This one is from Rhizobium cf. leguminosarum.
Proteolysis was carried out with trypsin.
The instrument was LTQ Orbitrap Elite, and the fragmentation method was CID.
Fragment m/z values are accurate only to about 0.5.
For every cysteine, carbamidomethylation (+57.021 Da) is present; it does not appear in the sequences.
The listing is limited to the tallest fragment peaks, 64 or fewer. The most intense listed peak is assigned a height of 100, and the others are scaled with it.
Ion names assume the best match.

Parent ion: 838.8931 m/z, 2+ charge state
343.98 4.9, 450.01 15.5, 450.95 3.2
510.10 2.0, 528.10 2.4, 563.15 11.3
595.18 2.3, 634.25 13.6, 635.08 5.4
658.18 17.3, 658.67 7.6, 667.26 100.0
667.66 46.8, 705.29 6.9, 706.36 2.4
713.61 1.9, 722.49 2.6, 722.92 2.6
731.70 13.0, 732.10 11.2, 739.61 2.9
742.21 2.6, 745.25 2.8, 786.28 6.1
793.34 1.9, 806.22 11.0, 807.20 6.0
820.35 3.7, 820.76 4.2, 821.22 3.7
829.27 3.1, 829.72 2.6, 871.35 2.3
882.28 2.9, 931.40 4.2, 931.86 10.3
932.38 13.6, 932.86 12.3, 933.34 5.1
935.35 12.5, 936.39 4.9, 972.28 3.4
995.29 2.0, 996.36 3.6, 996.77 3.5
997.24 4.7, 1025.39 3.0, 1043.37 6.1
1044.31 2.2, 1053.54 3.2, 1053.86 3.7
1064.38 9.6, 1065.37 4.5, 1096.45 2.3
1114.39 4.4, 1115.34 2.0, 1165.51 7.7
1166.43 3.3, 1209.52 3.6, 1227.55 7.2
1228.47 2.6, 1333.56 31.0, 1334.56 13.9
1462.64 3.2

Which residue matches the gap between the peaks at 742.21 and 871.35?
The separation is 129.14, consistent with glutamate (E) at residue mass 129.04.

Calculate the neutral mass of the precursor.
Evaluating 2 × (m/z − 1.00728) gives 1675.772 Da.

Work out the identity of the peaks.
667.26 [y12^2] | 1333.56 [y12] | 658.18 [y12-H2O^2] | 450.01 [y3] | 1334.56 [y12 M+1] | 634.25 [y5] | 731.70 [y13^2] | 935.35 [y8] | 563.15 [y4] | 806.22 [y7] | 1064.38 [y9] | 1165.51 [y10] | 1227.55 [b12] | 705.29 [y6] | 1043.37 [b10] | 807.20 [y7 M+1] | 635.08 [y5 M+1] | 936.39 [y8 M+1] | 343.98 [b3] | 1065.37 [y9 M+1] | 1114.39 [b11] | 1209.52 [b12-H2O] | 972.28 [b9] | 1166.43 [y10 M+1] | 1462.64 [y13] | 450.95 [y3 M+1] | 1025.39 [b10-H2O] | 742.21 [b7] | 1228.47 [b12 M+1] | 706.36 [y6 M+1] | 871.35 [b8] | 1096.45 [b11-H2O] | 595.18 [b6-H2O] | 1044.31 [b10 M+1] | 1115.34 [b11 M+1]

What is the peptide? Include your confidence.
* TLEPATEETAAICDR | very high